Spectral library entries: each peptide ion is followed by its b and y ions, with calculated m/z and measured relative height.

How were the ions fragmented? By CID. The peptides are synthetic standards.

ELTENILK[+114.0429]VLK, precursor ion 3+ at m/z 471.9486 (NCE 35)
<peaks>
147.113: 7.0 y1+
243.134: 4.0 b2+
260.197: 40.0 y2+
301.205: 99.0 y4++
344.182: 1.0 b3+
357.747: 62.0 y5++
359.265: 44.0 y3+
414.289: 32.0 y6++
528.290: 2.0 b8++
535.832: 64.0 y8++
577.824: 9.0 b9++
586.356: 100.0 y9++
587.267: 68.0 b5+
601.403: 12.0 y4+
634.366: 2.0 b10++
642.898: 2.0 y10++
700.351: 3.0 b6+
714.487: 15.0 y5+
813.435: 1.0 b7+
</peaks>

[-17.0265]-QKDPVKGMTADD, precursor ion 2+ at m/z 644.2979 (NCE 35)
<peaks>
240.134: 9.0 b2+
249.072: 11.0 y2+
320.109: 4.0 y3+
355.161: 56.0 b3+
418.695: 1.0 y8++
421.157: 6.0 y4+
452.214: 1.0 b4+
467.221: 1.0 y9++
484.747: 1.0 b9++
520.266: 6.0 b10++
524.734: 3.0 y10++
551.282: 36.0 b5+
552.197: 9.0 y5+
577.779: 100.0 b11++
609.218: 13.0 y6+
679.377: 22.0 b6+
736.399: 3.0 b7+
737.313: 26.0 y7+
836.382: 3.0 y8+
867.439: 21.0 b8+
933.435: 81.0 y9+
968.487: 15.0 b9+
1039.524: 23.0 b10+
1048.462: 10.0 y10+
1154.551: 1.0 b11+
</peaks>

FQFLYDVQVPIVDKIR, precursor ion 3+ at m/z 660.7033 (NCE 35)
<peaks>
276.134: 11.0 b2+
420.769: 2.0 y7++
423.203: 4.0 b3+
536.287: 2.0 b4+
583.866: 2.0 y10++
641.380: 5.0 y11++
722.912: 18.0 y12++
779.454: 17.0 y13++
840.530: 3.0 y7+
852.988: 100.0 y14++
</peaks>